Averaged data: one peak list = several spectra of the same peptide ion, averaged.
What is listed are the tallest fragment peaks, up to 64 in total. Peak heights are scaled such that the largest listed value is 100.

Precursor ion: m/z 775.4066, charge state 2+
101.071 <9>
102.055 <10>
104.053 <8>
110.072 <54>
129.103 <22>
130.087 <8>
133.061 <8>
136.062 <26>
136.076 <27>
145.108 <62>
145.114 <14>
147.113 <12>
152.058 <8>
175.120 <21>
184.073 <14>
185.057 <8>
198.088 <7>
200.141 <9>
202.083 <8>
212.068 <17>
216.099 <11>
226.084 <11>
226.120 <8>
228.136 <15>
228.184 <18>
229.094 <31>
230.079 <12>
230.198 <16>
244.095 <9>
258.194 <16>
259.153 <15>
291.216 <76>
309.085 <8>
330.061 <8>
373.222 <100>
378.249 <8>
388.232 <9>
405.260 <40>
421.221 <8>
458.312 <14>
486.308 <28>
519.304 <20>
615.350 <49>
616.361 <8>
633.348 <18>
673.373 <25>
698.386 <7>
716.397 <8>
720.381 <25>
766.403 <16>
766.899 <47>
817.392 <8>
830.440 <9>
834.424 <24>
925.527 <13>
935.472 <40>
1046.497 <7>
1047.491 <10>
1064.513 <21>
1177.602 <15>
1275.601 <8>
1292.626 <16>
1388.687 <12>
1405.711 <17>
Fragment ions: 291.216: y1+ +K[+144.1021] | 405.260: y2+ +N | 519.304: y3+ +N | 633.348: y4+ +N | 720.381: y5+ +S | 834.424: y6+ +N | 935.472: y7+ +T | 1064.513: y8+ +E | 1177.602: y9+ +L | 1292.626: y10+ +D | 258.194: b1+ +[+144.1021]-L | 373.222: b2+ +D | 486.308: b3+ +L | 615.350: b4+ +E | 716.397: b5+ +T | 830.440: b6+ +N | 388.232: y2-NH3+ | 817.392: y6-NH3+ | 1046.497: y8-H2O+ | 1047.491: y8-NH3+ | 1275.601: y10-NH3+ | 698.386: b5-H2O+ | 230.198: a1+ | 458.312: a3+ | 766.403: precursor-H2O++ | 766.899: precursor-NH3++ | 184.073: int NS-H2O | 198.088: int TN-H2O | 202.083: int NS | 216.099: int TN | 229.094: int NN | 102.055: Imm-E | 145.108: intact tag | 616.361: b4+ iso1
Suggested sequence: [+144.1021]-LDLETNSNNNK[+144.1021]
Assignment confidence: very high, 99%
Mods: an iTRAQ 4-plex tag on the N-terminus and an iTRAQ 4-plex tag on K11
Calculated monoisotopic mass: 1548.7987 Da
Matched intensity: 65%
Cleavages seen: 10 of 10
Residues whose order the peaks leave open: none

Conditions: The sample is from Plasmodium falciparum. Spectra were acquired by HCD fragmentation.